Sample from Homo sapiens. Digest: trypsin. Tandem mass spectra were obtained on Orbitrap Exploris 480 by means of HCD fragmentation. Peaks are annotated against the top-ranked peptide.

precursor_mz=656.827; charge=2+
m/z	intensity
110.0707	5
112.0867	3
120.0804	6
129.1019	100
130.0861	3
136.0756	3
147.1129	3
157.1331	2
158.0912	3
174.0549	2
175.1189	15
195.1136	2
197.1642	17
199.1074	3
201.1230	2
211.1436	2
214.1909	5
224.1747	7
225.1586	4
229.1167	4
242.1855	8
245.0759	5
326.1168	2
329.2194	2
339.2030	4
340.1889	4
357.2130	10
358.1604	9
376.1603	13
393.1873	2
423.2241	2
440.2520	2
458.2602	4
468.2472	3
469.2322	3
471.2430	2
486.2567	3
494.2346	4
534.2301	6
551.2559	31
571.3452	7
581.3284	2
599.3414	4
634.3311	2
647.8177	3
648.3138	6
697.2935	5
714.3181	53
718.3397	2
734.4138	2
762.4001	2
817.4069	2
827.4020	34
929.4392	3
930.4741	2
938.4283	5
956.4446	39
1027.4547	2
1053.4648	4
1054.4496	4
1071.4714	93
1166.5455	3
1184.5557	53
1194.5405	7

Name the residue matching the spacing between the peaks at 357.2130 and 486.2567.
The peaks are 129.0437 apart, matching glutamate (E) with residue mass 129.0426.

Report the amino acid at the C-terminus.
Arginine, written R.

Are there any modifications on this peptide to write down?
Yes, it bears dioxidation on W9.

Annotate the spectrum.
175.12  y1 +R
393.19  y2 +W(+31.99)
494.23  y3 +T
551.26  y4 +G
714.32  y5 +Y
827.40  y6 +L
956.44  y7 +E
1071.47  y8 +D
1184.56  y9 +L
242.19  b2 +KL
357.21  b3 +D
486.26  b4 +E
599.34  b5 +L
762.40  b6 +Y
158.09  y1-NH3
376.16  y2-NH3
534.23  y4-NH3
697.29  y5-NH3
938.43  y7-H2O
1053.46  y8-H2O
1054.45  y8-NH3
1166.55  y9-H2O
224.17  b2-H2O
225.16  b2-NH3
339.20  b3-H2O
340.19  b3-NH3
468.25  b4-H2O
469.23  b4-NH3
581.33  b5-H2O
214.19  a2
329.22  a3
458.26  a4
571.35  a5
647.82  prec-H2O 2+
648.31  prec-NH3 2+
201.12  int LD-CO
229.12  int LD
245.08  int DE
358.16  int LDE
471.24  int LDEL
112.09  imm. R-NH3
136.08  imm. Y

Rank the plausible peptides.
KLDELYGTW(+31.99)R
Confidence: fairly confident, 90%

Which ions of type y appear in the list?
y1, y2, y3, y4, y5, y6, y7, y8 and y9.

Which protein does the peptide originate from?
Large ribosomal subunit protein uL4 (RPL4, P36578), residues 259 to 268.